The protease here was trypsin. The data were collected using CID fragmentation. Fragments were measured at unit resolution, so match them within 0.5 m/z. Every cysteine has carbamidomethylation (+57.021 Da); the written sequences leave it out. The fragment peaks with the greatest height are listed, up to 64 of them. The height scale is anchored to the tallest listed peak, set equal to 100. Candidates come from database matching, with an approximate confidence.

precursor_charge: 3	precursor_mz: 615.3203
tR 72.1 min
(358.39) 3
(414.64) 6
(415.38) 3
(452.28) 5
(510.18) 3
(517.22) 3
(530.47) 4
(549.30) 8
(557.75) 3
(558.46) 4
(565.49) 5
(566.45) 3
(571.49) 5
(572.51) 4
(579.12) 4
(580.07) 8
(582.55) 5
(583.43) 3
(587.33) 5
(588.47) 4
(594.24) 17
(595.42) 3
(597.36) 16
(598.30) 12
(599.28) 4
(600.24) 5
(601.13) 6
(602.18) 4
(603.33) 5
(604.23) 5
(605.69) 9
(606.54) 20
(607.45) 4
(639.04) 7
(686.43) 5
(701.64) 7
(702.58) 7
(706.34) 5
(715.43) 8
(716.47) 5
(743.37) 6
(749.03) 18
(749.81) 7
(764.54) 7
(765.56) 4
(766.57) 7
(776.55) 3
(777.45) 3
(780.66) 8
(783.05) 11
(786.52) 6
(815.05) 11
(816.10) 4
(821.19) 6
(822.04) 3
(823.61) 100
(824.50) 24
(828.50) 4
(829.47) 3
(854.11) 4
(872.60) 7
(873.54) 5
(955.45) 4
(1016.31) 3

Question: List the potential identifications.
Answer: VVNECNKQWQQLIGK 99%

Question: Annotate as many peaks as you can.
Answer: y13^2 823.61, y7 872.60, y6 686.43, y5 558.46

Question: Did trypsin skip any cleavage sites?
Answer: The enzyme failed to cut after K7, giving a count of 1.

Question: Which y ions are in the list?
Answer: y5, y6, y7 and y13.

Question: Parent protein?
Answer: Inorganic pyrophosphatase (A0A8W8LLH0), residues 669 to 683 (not unique: other genes encoding it, 2).